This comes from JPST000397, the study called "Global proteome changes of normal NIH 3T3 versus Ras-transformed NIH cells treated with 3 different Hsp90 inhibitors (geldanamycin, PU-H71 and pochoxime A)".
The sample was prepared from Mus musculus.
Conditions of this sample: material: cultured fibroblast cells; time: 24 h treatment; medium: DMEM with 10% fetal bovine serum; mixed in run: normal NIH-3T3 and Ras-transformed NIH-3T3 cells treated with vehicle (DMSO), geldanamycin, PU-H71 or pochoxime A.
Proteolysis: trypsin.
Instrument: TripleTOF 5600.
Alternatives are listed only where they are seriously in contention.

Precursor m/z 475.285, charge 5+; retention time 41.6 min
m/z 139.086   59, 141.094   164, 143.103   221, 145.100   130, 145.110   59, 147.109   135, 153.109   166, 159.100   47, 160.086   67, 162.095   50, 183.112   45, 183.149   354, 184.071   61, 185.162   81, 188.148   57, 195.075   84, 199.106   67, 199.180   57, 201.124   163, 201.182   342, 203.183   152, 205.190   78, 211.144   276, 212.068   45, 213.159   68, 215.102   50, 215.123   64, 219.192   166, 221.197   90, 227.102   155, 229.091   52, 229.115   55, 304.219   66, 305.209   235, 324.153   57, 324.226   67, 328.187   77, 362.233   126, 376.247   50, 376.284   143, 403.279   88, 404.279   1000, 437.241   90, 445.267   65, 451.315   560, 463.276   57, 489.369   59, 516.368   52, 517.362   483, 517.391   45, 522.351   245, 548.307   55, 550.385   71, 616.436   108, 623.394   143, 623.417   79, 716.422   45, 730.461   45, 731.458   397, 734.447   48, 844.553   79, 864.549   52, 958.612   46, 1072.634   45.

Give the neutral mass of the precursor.
2371.389 Da. Working: subtract the proton mass 1.00728 from the m/z, then multiply by 5.

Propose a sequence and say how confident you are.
{"(+304.21)-VLVDINNPEPLIQTAK(+304.21)": "almost certain, 99%"}

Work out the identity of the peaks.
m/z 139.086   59 unassigned, 141.094   164 unassigned, 143.103   221 unassigned, 145.100   130 unassigned, 145.110   59 unassigned, 147.109   135 unassigned, 153.109   166 unassigned, 159.100   47 unassigned, 160.086   67 unassigned, 162.095   50 unassigned, 183.112   45 unassigned, 183.149   354 unassigned, 184.071   61 unassigned, 185.162   81 unassigned, 188.148   57 unassigned, 195.075   84 unassigned, 199.106   67 unassigned, 199.180   57 unassigned, 201.124   163 unassigned, 201.182   342 unassigned, 203.183   152 unassigned, 205.190   78 unassigned, 211.144   276 unassigned, 212.068   45 unassigned, 213.159   68 unassigned, 215.102   50 unassigned, 215.123   64 unassigned, 219.192   166 unassigned, 221.197   90 unassigned, 227.102   155 unassigned, 229.091   52 unassigned, 229.115   55 unassigned, 304.219   66 unassigned, 305.209   235 intact tag, 324.153   57 PEP internal, 324.226   67 PLI internal, 328.187   77 LVD internal, 362.233   126 unassigned, 376.247   50 unassigned, 376.284   143 a1, 403.279   88 unassigned, 404.279   1000 b1, 437.241   90 unassigned, 445.267   65 unassigned, 451.315   560 y1, 463.276   57 unassigned, 489.369   59 a2, 516.368   52 unassigned, 517.362   483 b2, 517.391   45 unassigned, 522.351   245 y2, 548.307   55 unassigned, 550.385   71 unassigned, 616.436   108 b3, 623.394   143 y3, 623.417   79 unassigned, 716.422   45 unassigned, 730.461   45 unassigned, 731.458   397 b4, 734.447   48 y4-NH3, 844.553   79 b5, 864.549   52 y5, 958.612   46 unassigned, 1072.634   45 b7.

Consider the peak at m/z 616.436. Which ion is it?
m/z 616.436, ion b3, the first 3 residues (VLV), charge 1+.

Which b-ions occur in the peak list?
b1, b2, b3, b4, b5 and b7.

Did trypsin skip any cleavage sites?
None.